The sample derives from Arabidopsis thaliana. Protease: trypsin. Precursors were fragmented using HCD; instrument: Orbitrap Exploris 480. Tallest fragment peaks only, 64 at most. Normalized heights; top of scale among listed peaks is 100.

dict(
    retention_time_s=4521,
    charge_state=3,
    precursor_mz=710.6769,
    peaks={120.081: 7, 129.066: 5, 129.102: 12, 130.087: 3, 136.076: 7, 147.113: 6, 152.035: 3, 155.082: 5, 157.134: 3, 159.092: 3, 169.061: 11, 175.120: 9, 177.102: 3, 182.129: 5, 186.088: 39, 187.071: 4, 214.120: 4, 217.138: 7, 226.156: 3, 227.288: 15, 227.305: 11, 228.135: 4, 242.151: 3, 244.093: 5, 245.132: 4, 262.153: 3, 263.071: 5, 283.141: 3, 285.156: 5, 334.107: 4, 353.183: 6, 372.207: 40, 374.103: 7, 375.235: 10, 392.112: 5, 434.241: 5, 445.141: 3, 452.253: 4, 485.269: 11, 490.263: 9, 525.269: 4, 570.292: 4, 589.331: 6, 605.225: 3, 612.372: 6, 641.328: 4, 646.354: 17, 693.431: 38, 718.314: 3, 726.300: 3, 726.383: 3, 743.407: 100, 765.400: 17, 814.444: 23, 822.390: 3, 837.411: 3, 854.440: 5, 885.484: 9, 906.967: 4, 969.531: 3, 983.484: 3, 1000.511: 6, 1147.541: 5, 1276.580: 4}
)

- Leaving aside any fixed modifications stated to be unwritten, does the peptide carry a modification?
  Yes. Modification entry: oxidation on M11.

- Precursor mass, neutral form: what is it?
  In daltons, 2129.009, from (m/z − 1.00728) × 3.

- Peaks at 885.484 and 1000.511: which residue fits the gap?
  The peaks are 115.027 apart, matching aspartate (D) with residue mass 115.027.

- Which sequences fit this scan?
  - GQVGGEINVEM[Oxidation]DAAPGVDLSR | 99%

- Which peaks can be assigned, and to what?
  y1 at 175.120, y2 at 262.153, y3 at 375.235, y4 at 490.263, y5 at 589.331, y6 at 646.354, y7 at 743.407, y7++ at 372.207, y8 at 814.444, y9 at 885.484, y10 at 1000.511, y11 at 1147.541, y12 at 1276.580, b2 at 186.088, b3 at 285.156, b7 at 641.328, b9 at 854.440, b10 at 983.484, y7-NH3 at 726.383, y9-H2O++ at 434.241, b2-NH3 at 169.061, b9-NH3 at 837.411, internal-PG at 155.082, internal-GE at 187.071, internal-NV at 214.120, internal-QV at 228.135, internal-GGE at 244.093, internal-M[Oxidation]D at 263.071, internal-M[Oxidation]DA at 334.107, internal-EM[Oxidation]D-H2O at 374.103, internal-EM[Oxidation]D at 392.112

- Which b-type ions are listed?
  b2, b3, b7, b9 and b10.

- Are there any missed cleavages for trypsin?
  Missed cleavages: none.